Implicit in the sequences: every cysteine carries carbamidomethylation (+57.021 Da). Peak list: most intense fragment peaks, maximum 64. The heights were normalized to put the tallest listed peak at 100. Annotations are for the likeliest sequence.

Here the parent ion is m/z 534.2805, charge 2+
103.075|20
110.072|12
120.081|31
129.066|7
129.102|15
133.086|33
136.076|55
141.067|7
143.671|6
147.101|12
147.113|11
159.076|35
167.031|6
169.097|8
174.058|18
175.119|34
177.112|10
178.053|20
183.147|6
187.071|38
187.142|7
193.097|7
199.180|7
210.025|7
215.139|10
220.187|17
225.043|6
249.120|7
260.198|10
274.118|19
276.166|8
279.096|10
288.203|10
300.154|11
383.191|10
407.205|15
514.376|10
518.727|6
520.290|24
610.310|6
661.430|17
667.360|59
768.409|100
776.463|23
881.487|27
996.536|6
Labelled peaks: 768.409 = y(6), 667.360 = y(5), 187.071 = b(2), 159.076 = a(2), 175.119 = y(1), 120.081 = imm(F), 881.487 = y(7), 520.290 = y(4), 407.205 = y(3), 300.154 = b(3), 215.139 = int LT, 383.191 = b(4)-H2O, 276.166 = y(2), 249.120 = int TF, 187.142 = int LT-CO
Peptide candidates:
* DALTFLMTR - 0.99
Modified residues: none | Chemical formula: C47H78N12O14S | Intensity explained: 51% | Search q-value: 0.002 | Precursor neutral mass: 1066.546 Da | Residues the ladder does not order: D1-A2

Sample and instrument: The peptides result from digestion with trypsin. Where isotope peaks gave a fragment's charge, it was converted to its singly charged m/z.